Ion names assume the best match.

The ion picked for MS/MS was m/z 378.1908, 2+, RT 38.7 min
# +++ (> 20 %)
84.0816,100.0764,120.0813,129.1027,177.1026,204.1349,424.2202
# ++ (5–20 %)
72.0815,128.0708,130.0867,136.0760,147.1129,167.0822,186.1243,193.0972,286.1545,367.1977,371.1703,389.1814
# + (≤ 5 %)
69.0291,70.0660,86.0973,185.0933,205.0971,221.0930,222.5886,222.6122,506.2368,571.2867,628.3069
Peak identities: 72.0815 is Imm-V; 84.0816 is Imm-K-NH3; 100.0764 is a1; 120.0813 is Imm-F; 128.0708 is b1; 129.1027 is y1-H2O; 130.0867 is y1-NH3; 136.0760 is Imm-Y; 147.1129 is y1; 167.0822 is b2-H2O; 177.1026 is int GF-CO; 185.0933 is b2; 186.1243 is y2-H2O; 193.0972 is int GY-CO; 204.1349 is y2; 205.0971 is int GF; 221.0930 is int GY; 367.1977 is y3; 371.1703 is b4-H2O; 389.1814 is b4; 424.2202 is y4; 571.2867 is y5; 628.3069 is y6
Peptide matches:
#1 (fo)-VGFGYGK, probability 90%
Error: +2.7 ppm
Explained intensity: 95%
Cleavages seen: 6 of 6
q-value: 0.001
Measured neutral mass: 754.367 Da
Order not fixed by the main ion series: none

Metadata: Proteins were subjected to digestion with trypsin. These are HCD spectra.